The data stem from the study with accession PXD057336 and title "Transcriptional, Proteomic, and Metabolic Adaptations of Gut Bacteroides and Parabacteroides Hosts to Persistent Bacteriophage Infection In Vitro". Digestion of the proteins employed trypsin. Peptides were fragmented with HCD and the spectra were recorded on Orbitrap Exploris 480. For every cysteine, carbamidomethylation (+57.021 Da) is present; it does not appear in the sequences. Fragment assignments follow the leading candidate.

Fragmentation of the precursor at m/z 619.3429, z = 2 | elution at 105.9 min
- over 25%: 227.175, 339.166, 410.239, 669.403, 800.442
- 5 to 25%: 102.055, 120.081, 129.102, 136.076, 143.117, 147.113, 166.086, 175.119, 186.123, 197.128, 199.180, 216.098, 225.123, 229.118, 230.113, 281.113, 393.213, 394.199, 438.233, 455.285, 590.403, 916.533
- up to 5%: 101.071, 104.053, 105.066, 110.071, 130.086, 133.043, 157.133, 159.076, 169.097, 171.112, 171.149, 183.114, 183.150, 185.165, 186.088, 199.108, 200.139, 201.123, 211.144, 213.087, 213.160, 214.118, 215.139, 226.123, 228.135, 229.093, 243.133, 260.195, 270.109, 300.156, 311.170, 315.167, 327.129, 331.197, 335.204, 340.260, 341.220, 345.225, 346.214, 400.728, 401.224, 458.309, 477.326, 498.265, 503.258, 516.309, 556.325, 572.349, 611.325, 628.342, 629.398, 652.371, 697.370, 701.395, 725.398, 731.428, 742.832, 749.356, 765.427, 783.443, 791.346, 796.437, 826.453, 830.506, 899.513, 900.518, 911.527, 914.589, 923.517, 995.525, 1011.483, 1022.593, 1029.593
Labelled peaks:
mz,ion
101.07,imm(Q)
104.05,imm(M)
175.12,y1
197.13,a2
225.12,b2
311.17,a3
335.20,y6^2+
339.17,b3
345.23,y3
400.73,y7^2+
410.24,a4
438.23,b4
458.31,y4
572.35,y5
652.37,y6-17
669.40,y6
800.44,y7
899.51,y8
ID: [-17.0265]-QLNVMPNIGIR (high, 99%)
Modifications: cyclisation to pyroglutamate on the N-terminus | Precursor error: +5.1 ppm | Intensity explained: 46% | Bond coverage: 8 of 10 | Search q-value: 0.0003 | From protein: Biosynthetic arginine decarboxylase (speA, A0A412YLS2) | Position in protein: 186-196